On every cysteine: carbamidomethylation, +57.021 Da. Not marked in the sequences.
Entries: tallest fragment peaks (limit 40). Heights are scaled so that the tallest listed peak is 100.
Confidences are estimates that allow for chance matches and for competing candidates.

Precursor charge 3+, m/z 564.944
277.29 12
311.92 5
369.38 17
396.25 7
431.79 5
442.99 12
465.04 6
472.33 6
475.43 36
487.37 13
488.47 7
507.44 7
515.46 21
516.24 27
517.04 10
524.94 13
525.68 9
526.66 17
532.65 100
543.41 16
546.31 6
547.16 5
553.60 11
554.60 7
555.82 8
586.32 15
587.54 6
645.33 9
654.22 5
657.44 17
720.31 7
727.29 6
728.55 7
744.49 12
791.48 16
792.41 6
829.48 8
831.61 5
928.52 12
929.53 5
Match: FLQNAAVSAAS(+79.97)PSPPR
Chance of being right: 0.90
Next best: FLQNAAVSAASPS(+79.97)PPR (0.10)
Molecular formula: C71H114N21O25P; Calculated monoisotopic mass: 1691.8032 Da; Matched intensity: 55%; Bonds covered: 7 of 15; From protein: Triphosphate tunnel metalloenzyme 3 (TTM3, Q9SIY3); Position in protein: 55-70; Protein's organism: Arabidopsis thaliana; Precursor neutral mass: 1691.810 Da; Residues the ladder does not order: F1-A6, P12-S13, P14-R16
Matched peaks, assuming the first: {"y5^2": 277.29, "y6-H3PO4^2": 311.92, "y3": 369.38, "y7^2": 396.25, "y8^2": 431.79, "b9-H2O^2": 442.99, "y9^2": 475.43, "b10^2": 487.37, "y10^2": 524.94, "parent-H3PO4^3": 532.65, "y5": 553.60, "b6": 645.33, "y6": 720.31, "b7": 744.49, "y7": 791.48, "y7 isotope": 792.41, "b8": 831.61}

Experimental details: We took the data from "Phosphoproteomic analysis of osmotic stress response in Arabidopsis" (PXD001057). The material is from Arabidopsis thaliana. Sample conditions: strain: Columbia-0; genotype: wild type; time: 10 d growth, 5 min treatment; medium: modified Murashige and Skoog liquid medium with 1% sucrose; extract: soluble fraction, phosphopeptides enriched by TiO2; fraction: SCX fraction 5. Mass spectrometer: LTQ Orbitrap. MS2 resolution: low (0.5 m/z tolerance).